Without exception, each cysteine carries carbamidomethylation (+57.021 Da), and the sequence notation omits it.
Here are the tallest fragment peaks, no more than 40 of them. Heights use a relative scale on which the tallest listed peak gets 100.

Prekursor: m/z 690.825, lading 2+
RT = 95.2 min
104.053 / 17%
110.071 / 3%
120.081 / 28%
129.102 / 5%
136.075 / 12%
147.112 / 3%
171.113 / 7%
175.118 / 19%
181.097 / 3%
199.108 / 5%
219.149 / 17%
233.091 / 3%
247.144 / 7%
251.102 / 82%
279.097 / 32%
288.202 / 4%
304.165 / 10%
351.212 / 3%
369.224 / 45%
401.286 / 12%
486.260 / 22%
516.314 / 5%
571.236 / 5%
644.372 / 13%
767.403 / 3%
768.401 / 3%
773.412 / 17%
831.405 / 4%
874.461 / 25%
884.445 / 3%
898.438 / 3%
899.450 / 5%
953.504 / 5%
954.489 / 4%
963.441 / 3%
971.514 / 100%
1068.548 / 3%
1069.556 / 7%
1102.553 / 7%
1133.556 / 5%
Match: DYMPTEQDILR
Confidence in the match: almost certain
Runners-up: none
PTMs: none
Elemental formula: C59H93N15O21S
Theoretical neutral mass: 1379.6391 Da
Intensity explained: 71%
Backbone bonds with an ion: 9 of 10
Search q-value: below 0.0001
Neutral mass: 1379.635 Da
Order not fixed by the main ion series: D1-Y2
Peak assignments: [(104.05, "imm. M"), (136.08, "imm. Y"), (171.11, "int PT-CO"), (175.12, "y1"), (181.10, "int PT-H2O"), (199.11, "int PT"), (251.10, "a2"), (279.10, "b2"), (288.20, "y2"), (401.29, "y3"), (486.26, "y8++"), (516.31, "y4"), (571.24, "int PTEQD"), (644.37, "y5"), (773.41, "y6"), (874.46, "y7"), (953.50, "y8-H2O"), (954.49, "y8-NH3"), (971.51, "y8"), (1102.55, "y9")]

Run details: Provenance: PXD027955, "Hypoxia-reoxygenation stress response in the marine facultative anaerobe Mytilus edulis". Source organism: Mytilus edulis. Sample details: material: digestive gland mitochondria; extract: phosphoprotein enrichment; treatment: hypoxia-reoxygenation (10 min anoxia, 15 min reoxygenation). For digestion, trypsin was used. These spectra were measured on Q Exactive.